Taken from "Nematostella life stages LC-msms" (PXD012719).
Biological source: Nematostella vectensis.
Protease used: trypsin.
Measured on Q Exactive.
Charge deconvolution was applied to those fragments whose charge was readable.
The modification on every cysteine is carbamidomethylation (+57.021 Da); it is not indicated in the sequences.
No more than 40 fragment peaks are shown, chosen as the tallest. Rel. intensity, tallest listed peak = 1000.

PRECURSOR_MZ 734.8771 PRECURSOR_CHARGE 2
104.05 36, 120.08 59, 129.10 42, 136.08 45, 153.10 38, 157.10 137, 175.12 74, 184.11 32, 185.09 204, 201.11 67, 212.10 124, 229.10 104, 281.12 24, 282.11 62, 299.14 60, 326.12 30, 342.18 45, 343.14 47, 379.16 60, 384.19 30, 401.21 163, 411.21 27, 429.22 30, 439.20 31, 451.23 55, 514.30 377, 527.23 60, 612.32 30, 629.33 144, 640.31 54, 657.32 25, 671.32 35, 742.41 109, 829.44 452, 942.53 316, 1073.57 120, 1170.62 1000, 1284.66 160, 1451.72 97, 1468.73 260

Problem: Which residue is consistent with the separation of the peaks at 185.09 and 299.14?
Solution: The residue matching the gap of 114.05 is asparagine (N), residue mass 114.04.

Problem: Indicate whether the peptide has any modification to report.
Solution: No, none.

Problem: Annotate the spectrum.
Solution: 104.05 imm(M), 157.10 a2, 175.12 y1, 184.11 internal PN-CO, 185.09 b2, 201.11 internal PM-CO, 212.10 internal PN, 229.10 internal PM, 281.12 b3-H2O, 282.11 b3-NH3, 299.14 b3, 342.18 internal PML, 343.14 internal NPM, 379.16 b4-NH3, 384.19 y3-NH3, 401.21 y3, 429.22 internal PMLS, 514.30 y4, 527.23 b5, 612.32 a6, 629.33 y5, 640.31 b6, 657.32 internal PMLSID, 742.41 y6, 829.44 y7, 942.53 y8, 1073.57 y9, 1170.62 y10, 1284.66 y11

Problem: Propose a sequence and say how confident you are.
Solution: {"SPNPMLSIDLPER": "99%"}

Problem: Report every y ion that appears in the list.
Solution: y1, y3, y4, y5, y6, y7, y8, y9, y10 and y11.

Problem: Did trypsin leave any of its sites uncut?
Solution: No missed cleavages.

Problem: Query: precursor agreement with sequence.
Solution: With a calculated m/z of 734.8769, the error comes to +0.3 ppm.

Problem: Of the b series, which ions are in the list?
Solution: b2, b3, b5 and b6.